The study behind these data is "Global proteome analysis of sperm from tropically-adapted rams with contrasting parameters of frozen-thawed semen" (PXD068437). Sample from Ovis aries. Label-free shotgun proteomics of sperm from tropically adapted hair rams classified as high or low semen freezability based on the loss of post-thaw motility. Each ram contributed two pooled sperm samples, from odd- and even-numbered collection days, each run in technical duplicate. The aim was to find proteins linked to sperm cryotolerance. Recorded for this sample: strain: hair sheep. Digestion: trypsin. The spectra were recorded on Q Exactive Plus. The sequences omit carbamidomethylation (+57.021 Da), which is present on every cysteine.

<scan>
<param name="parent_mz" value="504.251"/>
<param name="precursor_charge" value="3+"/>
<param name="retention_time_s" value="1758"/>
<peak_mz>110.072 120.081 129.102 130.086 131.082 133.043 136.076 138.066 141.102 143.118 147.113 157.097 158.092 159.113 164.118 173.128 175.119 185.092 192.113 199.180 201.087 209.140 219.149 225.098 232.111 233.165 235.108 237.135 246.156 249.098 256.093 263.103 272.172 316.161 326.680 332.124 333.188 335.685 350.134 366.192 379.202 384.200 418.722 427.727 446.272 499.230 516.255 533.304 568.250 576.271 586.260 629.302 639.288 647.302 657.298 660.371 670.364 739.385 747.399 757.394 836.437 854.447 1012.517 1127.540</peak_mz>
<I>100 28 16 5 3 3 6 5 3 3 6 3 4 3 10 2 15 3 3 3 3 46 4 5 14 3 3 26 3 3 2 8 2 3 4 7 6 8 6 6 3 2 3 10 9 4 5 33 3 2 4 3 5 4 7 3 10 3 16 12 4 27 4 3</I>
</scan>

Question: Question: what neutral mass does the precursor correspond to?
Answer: The calculation (m/z − 1.00728) × 3 returns 1509.731 Da.

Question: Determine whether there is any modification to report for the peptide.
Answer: Modifications to report: none.

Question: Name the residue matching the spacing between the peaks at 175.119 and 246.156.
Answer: Taking the difference yields 71.037, in agreement with alanine (A), residue mass 71.037.

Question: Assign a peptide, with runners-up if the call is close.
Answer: HVFDSAPSHSISAR
P(correct): 0.99

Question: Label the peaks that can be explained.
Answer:
H immonium 110.072
F immonium 120.081
int. PS-CO 157.097
y1-NH3 158.092
y1 175.119
int. PS 185.092
a2 209.140
int. SH 225.098
int. FD-CO 235.108
b2 237.135
y2 246.156
int. FD 263.103
y3-NH3 316.161
y6-H2O++ 326.680
int. FDS-H2O 332.124
y3 333.188
y6++ 335.685
int. FDS 350.134
b3-H2O 366.192
y7++ 379.202
b3 384.200
y8-H2O++ 418.722
y8++ 427.727
y4 446.272
b4 499.230
y5 533.304
b5-H2O 568.250
b5 586.260
y12-NH3++ 629.302
b6-H2O 639.288
b6 657.298
y6 670.364
y7-H2O 739.385
y7 757.394
y8-H2O 836.437
y8 854.447
y10 1012.517
y11 1127.540

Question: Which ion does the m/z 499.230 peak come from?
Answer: Peak m/z 499.230 -> b4: the first 4 residues (HVFD), charge 1+.

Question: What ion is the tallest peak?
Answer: m/z: 110.072 | Ion: H immonium | Description: the immonium ion of histidine